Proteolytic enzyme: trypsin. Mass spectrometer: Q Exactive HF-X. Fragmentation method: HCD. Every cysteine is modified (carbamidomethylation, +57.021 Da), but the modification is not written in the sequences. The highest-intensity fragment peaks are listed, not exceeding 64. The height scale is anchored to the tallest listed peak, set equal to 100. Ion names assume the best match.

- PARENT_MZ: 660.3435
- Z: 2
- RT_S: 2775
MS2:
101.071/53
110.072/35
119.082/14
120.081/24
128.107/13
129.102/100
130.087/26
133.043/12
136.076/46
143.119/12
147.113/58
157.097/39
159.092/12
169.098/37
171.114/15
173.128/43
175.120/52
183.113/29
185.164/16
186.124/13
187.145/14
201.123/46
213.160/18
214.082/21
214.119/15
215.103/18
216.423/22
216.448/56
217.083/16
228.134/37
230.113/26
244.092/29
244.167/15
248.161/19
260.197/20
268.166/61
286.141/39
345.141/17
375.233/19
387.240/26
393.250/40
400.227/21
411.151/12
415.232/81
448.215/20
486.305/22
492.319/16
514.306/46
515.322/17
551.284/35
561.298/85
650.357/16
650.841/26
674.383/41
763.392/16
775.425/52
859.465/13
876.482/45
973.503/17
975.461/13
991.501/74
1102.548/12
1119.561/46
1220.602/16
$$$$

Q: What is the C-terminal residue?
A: Arginine, written R.

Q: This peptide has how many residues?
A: A total of 12 residues.

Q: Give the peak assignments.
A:
561.298 y5
991.501 y9
101.071 imm Q
175.120 y1
775.425 y7
1119.561 y10
201.123 b2
876.482 y8
173.128 a2
674.383 y6
551.284 y10-H2O++
183.113 b2-H2O
375.233 y3
345.141 int(TQD)
973.503 y9-H2O
1220.602 y11
859.465 y8-NH3
1102.548 y10-NH3

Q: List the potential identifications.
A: VTQDTTLGELSR - 99%